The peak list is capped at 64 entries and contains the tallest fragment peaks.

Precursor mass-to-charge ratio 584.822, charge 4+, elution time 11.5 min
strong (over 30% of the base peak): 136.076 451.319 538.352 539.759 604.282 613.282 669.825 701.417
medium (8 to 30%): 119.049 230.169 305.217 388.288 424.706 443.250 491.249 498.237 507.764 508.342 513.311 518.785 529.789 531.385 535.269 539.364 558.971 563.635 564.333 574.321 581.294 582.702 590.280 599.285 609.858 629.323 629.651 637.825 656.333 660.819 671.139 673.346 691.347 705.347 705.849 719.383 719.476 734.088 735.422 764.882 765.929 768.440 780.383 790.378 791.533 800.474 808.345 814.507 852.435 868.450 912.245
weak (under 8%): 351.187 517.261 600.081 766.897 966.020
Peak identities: 136.076 (immonium Y), 305.217 (cleaved tag), 351.187 (b(4)++), 424.706 (b(5)++), 451.319 (y(1)), 491.249 (internal FTEL), 498.237 (b(6)++), 513.311 (b(2)), 538.352 (y(2)), 539.759 (b(7)-H2O++), 604.282 (b(8)-H2O++), 613.282 (b(8)++), 660.819 (b(9)-H2O++), 669.825 (b(9)++), 701.417 (y(3)), 705.347 (b(10)++), 814.507 (y(4))
Peptide call: (+304.21)-AHMGM(+15.99)FTELAILYSK(+304.21) 80%; alternatively (+304.21)-AHM(+15.99)GMFTELAILYSK(+304.21) 20%
The doubt is over which residue is modified.
Observed mass: 2335.259 Da

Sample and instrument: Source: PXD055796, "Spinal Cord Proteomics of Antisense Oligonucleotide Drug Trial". The origin of the sample is Homo sapiens. Conditions of this sample: run type: fraction series; material: spinal cord tissue; extract: high-pH reversed-phase peptide fraction; fraction: 24. The protease used was trypsin. Precursors were fragmented using HCD; instrument: Orbitrap Astral.